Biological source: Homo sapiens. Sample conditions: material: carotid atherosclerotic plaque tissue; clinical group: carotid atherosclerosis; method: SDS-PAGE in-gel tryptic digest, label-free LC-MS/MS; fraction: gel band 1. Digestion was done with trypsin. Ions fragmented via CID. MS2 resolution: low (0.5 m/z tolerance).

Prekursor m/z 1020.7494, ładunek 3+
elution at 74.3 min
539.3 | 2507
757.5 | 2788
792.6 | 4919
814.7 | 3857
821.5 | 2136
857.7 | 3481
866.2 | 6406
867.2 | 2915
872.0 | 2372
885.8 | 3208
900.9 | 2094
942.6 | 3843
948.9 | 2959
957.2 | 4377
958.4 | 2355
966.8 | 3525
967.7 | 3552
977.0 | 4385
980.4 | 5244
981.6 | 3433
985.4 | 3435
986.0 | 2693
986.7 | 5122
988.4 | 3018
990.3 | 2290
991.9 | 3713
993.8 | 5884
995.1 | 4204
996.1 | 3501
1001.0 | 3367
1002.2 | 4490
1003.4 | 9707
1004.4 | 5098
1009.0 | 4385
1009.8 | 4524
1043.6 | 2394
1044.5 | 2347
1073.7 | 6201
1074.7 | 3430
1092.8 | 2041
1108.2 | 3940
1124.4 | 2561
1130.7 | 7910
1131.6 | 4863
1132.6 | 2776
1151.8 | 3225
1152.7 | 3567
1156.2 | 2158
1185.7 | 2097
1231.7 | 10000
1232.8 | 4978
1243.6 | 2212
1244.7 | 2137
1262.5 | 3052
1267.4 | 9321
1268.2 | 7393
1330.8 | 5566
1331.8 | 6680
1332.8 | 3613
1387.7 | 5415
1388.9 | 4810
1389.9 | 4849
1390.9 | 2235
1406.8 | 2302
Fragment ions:
- 814.7: y6
- 942.6: y7
- 1043.6: y8
- 1130.7: y9
- 1243.6: y10
- 1330.8: y11
- 1387.7: y12
- 792.6: y14²⁺
- 1108.2: y19²⁺
- 1151.8: y20²⁺
- 1231.7: y21²⁺
- 821.5: y21³⁺
- 1267.4: y22²⁺
- 1331.8: y23²⁺
- 866.2: b16²⁺
- 1009.8: b19²⁺
- 1124.4: b21²⁺
- 1131.6: y9 iso1
- 1244.7: y10 iso1
Ranking: {"LGNNEAC(cam)SSC(cam)HC(cam)SPVGSLSTQC(cam)D(cam)SYGR": "55%"}
Precursor neutral mass: 3059.226 Da